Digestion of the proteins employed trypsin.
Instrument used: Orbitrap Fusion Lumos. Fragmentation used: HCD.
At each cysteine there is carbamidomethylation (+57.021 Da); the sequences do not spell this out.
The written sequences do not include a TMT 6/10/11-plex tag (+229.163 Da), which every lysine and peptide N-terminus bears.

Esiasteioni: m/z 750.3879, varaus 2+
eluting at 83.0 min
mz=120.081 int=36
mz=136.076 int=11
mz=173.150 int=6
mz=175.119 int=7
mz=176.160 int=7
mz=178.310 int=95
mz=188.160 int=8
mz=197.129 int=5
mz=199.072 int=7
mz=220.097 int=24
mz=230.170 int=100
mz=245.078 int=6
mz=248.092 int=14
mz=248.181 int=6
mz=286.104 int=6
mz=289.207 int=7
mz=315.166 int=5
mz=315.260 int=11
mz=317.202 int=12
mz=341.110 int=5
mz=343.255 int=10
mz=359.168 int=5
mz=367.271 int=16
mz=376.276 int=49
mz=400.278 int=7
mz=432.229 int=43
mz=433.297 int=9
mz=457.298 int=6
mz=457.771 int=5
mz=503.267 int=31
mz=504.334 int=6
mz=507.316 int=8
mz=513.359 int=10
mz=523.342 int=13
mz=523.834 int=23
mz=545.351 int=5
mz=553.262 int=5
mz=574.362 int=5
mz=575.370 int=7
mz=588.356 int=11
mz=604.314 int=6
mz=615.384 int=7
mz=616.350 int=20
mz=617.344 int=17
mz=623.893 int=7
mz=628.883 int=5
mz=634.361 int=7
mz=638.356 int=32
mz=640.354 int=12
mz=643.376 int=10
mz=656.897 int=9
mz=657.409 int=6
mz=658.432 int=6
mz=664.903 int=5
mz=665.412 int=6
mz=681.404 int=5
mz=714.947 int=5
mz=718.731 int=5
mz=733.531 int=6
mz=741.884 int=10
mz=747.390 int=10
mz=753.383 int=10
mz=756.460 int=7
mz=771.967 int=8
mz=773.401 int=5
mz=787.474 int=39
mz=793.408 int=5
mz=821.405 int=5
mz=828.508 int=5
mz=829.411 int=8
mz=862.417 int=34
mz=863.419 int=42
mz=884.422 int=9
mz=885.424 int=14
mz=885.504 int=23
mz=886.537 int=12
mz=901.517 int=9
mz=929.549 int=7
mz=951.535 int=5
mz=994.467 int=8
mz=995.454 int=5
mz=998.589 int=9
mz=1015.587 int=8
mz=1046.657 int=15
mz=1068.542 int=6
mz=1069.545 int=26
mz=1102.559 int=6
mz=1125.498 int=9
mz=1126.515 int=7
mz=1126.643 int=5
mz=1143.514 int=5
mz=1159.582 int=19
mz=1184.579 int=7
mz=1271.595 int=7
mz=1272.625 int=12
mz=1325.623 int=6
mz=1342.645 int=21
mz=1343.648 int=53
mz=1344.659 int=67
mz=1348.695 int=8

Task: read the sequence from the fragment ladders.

Converting the precursor at m/z 750.3879 (2+) to neutral mass gives 1498.761 Da.

For the y series, read from the C-terminus and start from water plus a proton (19.018):
y1 376.276: +357.258 = K(+229.16)
y2 507.316: +131.040 = M
y3 638.356: +131.040 = M
y4 753.383: +115.027 = D
y5 884.422: +131.039 = M
y7 1068.542: +184.120 = a gap (could be A + L/I, in either order)
Remaining mass between the last y ion and MH+: 431.23 = a gap (could be A + M, or D + S, after taking off the terminal +229.16, in either order)

Start at 1.007 (a proton) and follow the b series from the N-terminus:
b1 317.202: +316.195 = S with the terminal +229.16
b2 432.229: +115.027 = D
b3 503.267: +71.038 = A
b4 616.350: +113.083 = L/I
b5 747.390: +131.040 = M
b6 862.417: +115.027 = D
From the last b ion to the whole peptide (MH+, less water): 619.34 = an unread stretch

The match is SDAIMDMMK (calculated mass 1498.760 Da). Telling L from I takes more than these masses.

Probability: 0.99
Assigned peaks: 230.170 whole tag | 289.207 a1 | 317.202 b1 | 376.276 y1 | 432.229 b2 | 503.267 b3 | 507.316 y2 | 588.356 a4 | 616.350 b4 | 638.356 y3 | 747.390 b5 | 753.383 y4 | 862.417 b6 | 884.422 y5 | 1068.542 y7